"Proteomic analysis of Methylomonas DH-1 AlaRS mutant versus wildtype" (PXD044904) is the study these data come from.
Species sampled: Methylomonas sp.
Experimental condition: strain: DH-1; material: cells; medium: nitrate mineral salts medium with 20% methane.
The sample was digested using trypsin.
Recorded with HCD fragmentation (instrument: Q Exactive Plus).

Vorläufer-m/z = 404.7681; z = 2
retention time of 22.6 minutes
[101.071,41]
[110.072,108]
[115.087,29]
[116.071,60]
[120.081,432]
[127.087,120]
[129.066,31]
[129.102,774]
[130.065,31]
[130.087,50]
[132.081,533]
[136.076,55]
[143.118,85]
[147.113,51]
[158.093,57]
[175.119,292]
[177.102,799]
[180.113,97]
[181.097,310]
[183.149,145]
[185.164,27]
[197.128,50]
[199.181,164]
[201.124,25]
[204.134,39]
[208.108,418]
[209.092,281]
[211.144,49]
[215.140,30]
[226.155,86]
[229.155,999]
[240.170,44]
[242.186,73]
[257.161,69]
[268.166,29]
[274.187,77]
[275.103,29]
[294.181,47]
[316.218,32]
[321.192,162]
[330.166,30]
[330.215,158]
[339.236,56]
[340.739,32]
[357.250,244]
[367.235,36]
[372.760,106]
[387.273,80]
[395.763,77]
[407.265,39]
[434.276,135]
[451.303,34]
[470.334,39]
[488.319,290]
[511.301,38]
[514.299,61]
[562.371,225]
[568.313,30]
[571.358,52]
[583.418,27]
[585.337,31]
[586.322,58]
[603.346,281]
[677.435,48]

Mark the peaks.
229.155 y2, 357.250 y3, 470.334 y4, 583.418 y5, 340.739 y6^2+, 677.435 b6, 211.144 y2-18, 339.236 y3-18, 208.108 b2-18, 209.092 b2-17, 321.192 b3-18, 434.276 b4-18, 562.371 b5-18, 330.215 b6-18^2+, 101.071 a1, 395.763 parent-18^2+

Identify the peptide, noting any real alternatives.
1. QPLIKPI	99%

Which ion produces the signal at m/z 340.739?
Peak m/z 340.739 -> y6^2+: the last 6 residues (PLIKPI), charge 2+.